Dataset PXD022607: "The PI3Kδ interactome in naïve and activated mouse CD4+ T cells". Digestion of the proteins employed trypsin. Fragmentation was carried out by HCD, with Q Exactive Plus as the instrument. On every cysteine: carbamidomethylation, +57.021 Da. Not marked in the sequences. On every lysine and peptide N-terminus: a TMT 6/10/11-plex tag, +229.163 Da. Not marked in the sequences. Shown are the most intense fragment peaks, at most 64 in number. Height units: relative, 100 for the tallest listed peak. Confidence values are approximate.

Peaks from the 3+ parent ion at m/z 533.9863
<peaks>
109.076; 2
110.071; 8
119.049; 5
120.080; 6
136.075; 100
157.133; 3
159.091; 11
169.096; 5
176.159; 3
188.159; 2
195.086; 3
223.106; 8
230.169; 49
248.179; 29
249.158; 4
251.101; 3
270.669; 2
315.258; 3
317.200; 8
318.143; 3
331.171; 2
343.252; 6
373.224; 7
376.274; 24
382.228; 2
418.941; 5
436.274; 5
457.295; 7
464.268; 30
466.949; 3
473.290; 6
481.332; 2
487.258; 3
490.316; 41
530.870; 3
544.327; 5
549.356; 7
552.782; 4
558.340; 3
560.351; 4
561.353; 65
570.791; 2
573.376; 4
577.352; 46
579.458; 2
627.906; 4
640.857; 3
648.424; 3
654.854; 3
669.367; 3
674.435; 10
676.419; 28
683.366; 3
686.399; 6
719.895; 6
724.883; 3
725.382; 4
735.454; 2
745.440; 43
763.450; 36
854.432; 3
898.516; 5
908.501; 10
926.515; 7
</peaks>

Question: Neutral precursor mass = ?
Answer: First m/z − 1.00728, then × 3: 1598.937 Da.

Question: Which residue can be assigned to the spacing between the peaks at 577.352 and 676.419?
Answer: Spacing 99.067 -> valine (V), residue mass 99.068.

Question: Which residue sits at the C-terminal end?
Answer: That is lysine (K).

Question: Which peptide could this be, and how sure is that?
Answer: SFLVSYIANK
Posterior probability: 0.99

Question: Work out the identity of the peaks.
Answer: 120.080 = Imm-F, 136.075 = Imm-Y, 223.106 = int(SY-CO), 230.169 = intact tag, 251.101 = int(SY), 317.200 = b1, 376.274 = y1, 436.274 = a2, 464.268 = b2, 473.290 = y2-NH3, 490.316 = y2, 544.327 = y3-NH3, 549.356 = a3, 561.353 = y3, 577.352 = b3, 648.424 = a4, 674.435 = y4, 676.419 = b4, 735.454 = a5, 745.440 = b5-H2O, 763.450 = b5, 898.516 = a6, 908.501 = b6-H2O, 926.515 = b6